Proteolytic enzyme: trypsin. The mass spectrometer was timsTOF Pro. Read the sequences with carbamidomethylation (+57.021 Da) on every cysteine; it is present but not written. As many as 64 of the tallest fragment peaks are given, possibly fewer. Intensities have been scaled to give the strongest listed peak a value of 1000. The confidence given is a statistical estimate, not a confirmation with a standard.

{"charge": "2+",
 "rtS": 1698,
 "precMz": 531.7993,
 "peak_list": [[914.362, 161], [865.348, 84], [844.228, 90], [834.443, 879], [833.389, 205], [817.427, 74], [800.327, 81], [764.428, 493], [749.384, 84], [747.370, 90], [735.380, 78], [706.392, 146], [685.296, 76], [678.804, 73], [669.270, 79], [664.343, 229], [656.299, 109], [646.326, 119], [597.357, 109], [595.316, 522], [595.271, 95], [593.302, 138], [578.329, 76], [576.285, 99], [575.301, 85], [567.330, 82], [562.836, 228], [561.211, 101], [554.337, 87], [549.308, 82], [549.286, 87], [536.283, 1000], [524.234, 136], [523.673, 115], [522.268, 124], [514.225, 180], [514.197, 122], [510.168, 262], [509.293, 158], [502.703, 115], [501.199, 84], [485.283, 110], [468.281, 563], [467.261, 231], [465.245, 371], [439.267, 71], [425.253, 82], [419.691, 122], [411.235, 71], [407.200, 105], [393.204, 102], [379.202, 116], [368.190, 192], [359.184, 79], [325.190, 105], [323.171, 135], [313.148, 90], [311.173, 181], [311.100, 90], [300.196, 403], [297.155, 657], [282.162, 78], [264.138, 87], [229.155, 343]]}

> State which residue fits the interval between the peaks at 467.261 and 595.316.
That is a gap of 128.055, so it matches glutamine (Q) (residue mass 128.059).

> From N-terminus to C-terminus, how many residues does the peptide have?
11 residues.

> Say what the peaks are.
229.155 y2 | 297.155 QPA internal | 300.196 y3 | 368.190 AQPA internal | 379.202 b4-NH3 | 439.267 a5 | 465.245 PAQPA internal | 467.261 b5 | 468.281 y5 | 536.283 PAQPAA internal | 595.316 b6 | 764.428 y8 | 817.427 b9-NH3 | 834.443 b9

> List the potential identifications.
AVQPAQPAAPL
Conf.: firm

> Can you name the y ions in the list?
y2, y3, y5 and y8.

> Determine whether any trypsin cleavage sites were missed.
No.

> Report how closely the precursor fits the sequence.
Computed m/z 531.8007, giving -2.7 ppm error.